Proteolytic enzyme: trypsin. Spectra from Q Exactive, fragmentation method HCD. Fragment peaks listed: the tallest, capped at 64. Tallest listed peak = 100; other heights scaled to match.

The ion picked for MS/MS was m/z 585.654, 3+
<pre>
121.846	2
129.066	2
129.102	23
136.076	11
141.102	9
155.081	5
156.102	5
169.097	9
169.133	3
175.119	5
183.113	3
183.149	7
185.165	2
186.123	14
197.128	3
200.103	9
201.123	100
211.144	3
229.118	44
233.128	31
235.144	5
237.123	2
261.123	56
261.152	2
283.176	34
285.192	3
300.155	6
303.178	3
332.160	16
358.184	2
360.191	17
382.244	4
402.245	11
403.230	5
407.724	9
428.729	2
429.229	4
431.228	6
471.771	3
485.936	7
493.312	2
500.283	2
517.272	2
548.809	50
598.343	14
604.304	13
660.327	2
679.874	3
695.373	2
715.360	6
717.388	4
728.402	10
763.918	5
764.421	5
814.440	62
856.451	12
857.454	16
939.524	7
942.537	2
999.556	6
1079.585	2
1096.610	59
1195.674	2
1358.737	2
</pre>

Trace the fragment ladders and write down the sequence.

The precursor appears at m/z 585.654 with charge 3+; its neutral mass is 1753.940 Da.

Reading the y ions from the C-terminus, with water plus a proton (19.018) as the start:
y1 175.119: +156.101 = R
y2 303.178: +128.059 = Q
y3 402.245: +99.067 = V
y4 517.272: +115.027 = D
y5 604.304: +87.032 = S
y6 717.388: +113.084 = L/I
y7 814.440: +97.052 = P
y8 942.537: +128.097 = K
y9 999.556: +57.019 = G
y10 1096.610: +97.054 = P
y11 1195.674: +99.064 = V
y12 1358.737: +163.063 = Y
Remainder from the last y ion to MH+: 396.21 = a gap (residues unknown)

b series (read from the N-terminus; start 1.007, a proton):
b2 229.118: +228.111 = a gap (could be D + L/I, or E + V, or M + P, in either order)
b3 300.155: +71.037 = A

b 300.155 plus y 1358.737 differs from the neutral mass plus two protons by 97.06 = P

Partial sequence: (228.111 Da)APYVPGKPLSDVQR. L stands for leucine or isoleucine, which have the same mass.

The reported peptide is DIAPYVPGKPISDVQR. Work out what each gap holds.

228.111 Da is DI, whose residues add up to 228.111.
Total: 1753.936 Da calculated, 1753.940 Da from the precursor.

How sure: confident, 99%
Interpreted peaks:
- y1+, 175.119
- y2+, 303.178
- y3+, 402.245
- y4+, 517.272
- y5+, 604.304
- y6+, 717.388
- y7+, 814.440
- y7++, 407.724
- y8+, 942.537
- y8++, 471.771
- y9+, 999.556
- y9++, 500.283
- y10+, 1096.610
- y10++, 548.809
- y11+, 1195.674
- y11++, 598.343
- y12+, 1358.737
- y12++, 679.874
- y13++, 728.402
- y13+++, 485.936
- y14++, 763.918
- b2+, 229.118
- b3+, 300.155
- y10-NH3+, 1079.585
- a2+, 201.123
- int. AP-CO, 141.102
- int. PG, 155.081
- int. AP, 169.097
- int. VP-CO, 169.133
- int. PI-CO, 183.149
- int. GK, 186.123
- int. VP, 197.128
- int. PI, 211.144
- int. PY-CO, 233.128
- int. PY, 261.123
- int. PGK, 283.176
- int. APY, 332.160
- int. PYV, 360.191
- int. VPGK, 382.244
- int. APYV, 431.228
- int. PGKPI, 493.312
- immonium Y, 136.076
- y14++ isotope, 764.421